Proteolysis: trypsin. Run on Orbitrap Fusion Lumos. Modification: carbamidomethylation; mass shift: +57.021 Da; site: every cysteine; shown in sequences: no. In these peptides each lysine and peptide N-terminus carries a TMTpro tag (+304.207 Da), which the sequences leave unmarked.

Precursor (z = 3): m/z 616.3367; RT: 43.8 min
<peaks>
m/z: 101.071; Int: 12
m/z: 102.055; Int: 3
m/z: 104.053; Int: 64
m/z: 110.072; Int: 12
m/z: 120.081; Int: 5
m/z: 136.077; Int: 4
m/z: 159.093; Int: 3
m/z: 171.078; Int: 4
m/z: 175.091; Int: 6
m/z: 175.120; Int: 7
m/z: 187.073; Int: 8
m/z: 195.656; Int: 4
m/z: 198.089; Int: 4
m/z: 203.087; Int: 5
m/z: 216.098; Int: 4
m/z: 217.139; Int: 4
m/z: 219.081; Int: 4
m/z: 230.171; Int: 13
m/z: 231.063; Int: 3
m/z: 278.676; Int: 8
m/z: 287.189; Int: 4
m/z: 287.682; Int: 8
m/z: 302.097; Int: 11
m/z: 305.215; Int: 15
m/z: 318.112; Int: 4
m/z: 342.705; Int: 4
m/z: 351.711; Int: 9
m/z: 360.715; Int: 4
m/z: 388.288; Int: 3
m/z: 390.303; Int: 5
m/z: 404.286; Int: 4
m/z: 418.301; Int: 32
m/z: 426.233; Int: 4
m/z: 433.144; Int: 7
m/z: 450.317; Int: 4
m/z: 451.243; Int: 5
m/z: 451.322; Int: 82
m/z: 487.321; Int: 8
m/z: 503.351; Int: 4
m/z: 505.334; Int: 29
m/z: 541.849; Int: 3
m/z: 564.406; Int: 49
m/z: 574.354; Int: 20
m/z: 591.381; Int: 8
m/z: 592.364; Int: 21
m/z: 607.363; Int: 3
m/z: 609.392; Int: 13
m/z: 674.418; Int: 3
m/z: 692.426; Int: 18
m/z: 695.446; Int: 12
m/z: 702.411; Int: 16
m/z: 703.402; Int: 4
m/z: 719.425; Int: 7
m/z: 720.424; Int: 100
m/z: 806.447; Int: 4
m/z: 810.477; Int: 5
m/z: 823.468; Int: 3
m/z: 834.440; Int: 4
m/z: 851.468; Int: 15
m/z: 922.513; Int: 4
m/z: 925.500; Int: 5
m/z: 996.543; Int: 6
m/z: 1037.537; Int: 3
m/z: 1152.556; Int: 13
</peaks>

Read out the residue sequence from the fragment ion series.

The 3+ precursor at m/z 616.3367 corresponds to a neutral mass of 1845.988 Da.

y ions, from the C-terminus, starting at water plus a proton (19.018):
y1 451.322: +432.304 = K(+304.21)
y2 564.406: +113.084 = L/I
y3 695.446: +131.040 = M
y4 810.477: +115.031 = D
y5 925.500: +115.023 = D
y6 996.543: +71.043 = A
From: last y ion; to: whole peptide (MH+); difference: 850.45 = residues not identified by this step

From the N-terminus, the b series, with one proton (1.007) as its origin:
b1 418.301: +417.294 = L/I with the terminal +304.21
b2 505.334: +87.033 = S
b3 592.364: +87.030 = S
b4 720.424: +128.060 = Q
b5 851.468: +131.044 = M
b6 922.513: +71.045 = A
b7 1037.537: +115.024 = D
b8 1152.556: +115.019 = D
Step from the final b ion to the whole peptide (MH+ - H2O): 676.43 = residues not identified by this step

The sequence assigned to this spectrum is LSSQMADDMLK, and its computed mass is 1845.983 Da. The mass differences alone cannot distinguish L from I.

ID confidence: 0.99
Fragment annotation: imm(Q) = 101.07 | imm(M) = 104.05 | int MA-CO = 175.09 | int AD = 187.07 | int SQ-H2O = 198.09 | int MA = 203.09 | int SQ = 216.10 | int DD = 231.06 | int ADD = 302.10 | whole tag = 305.22 | int MAD = 318.11 | a1 = 390.30 | b1 = 418.30 | int MADD = 433.14 | y1 = 451.32 | b2-H2O = 487.32 | b2 = 505.33 | y2 = 564.41 | b3-H2O = 574.35 | b3 = 592.36 | a4 = 692.43 | y3 = 695.45 | b4-H2O = 702.41 | b4-NH3 = 703.40 | b4 = 720.42 | y4 = 810.48 | a5 = 823.47 | b5-NH3 = 834.44 | b5 = 851.47 | b6 = 922.51 | y5 = 925.50 | y6 = 996.54 | b7 = 1037.54 | b8 = 1152.56